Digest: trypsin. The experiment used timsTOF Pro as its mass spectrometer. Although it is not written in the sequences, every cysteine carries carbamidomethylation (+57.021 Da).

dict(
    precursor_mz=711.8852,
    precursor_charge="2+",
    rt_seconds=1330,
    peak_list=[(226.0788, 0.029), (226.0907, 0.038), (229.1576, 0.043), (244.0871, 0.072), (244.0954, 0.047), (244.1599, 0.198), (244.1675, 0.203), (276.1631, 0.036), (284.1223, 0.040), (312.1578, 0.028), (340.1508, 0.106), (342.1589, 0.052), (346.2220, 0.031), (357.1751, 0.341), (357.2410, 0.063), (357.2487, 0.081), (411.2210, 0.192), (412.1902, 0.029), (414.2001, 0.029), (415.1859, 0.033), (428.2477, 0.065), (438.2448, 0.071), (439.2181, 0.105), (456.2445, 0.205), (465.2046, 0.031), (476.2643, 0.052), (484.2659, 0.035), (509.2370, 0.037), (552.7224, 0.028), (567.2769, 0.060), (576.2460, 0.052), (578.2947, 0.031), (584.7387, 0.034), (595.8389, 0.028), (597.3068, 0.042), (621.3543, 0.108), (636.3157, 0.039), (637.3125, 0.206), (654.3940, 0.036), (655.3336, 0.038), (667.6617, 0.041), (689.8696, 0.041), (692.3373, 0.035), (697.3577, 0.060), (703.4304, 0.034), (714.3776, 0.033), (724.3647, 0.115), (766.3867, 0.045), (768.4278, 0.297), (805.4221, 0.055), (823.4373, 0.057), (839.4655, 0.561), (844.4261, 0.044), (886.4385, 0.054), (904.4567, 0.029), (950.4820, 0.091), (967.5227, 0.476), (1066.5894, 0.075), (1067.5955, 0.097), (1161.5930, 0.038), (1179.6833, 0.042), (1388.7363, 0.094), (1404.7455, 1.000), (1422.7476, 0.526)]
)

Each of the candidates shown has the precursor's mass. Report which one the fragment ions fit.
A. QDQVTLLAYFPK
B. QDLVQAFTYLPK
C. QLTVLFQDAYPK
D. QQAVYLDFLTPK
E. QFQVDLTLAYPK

B

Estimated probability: 99%
Ion assignments:
ion	m/z
y2 +PK	244.1675
y3 +L	357.2487
y5 +TY	621.3543
y6 +F	768.4278
y7 +A	839.4655
y8 +Q	967.5227
y8++	484.2659
y9 +V	1066.5894
y10 +L	1179.6833
b2 +QD	244.0954
b3 +L	357.1751
b4 +V	456.2445
b6 +QA	655.3336
b2-H2O	226.0788
b3-NH3	340.1508
b4-NH3	439.2181
b5-NH3	567.2769
b8-NH3	886.4385
b10-H2O	1161.5930
a4	428.2477
y9 isotope	1067.5955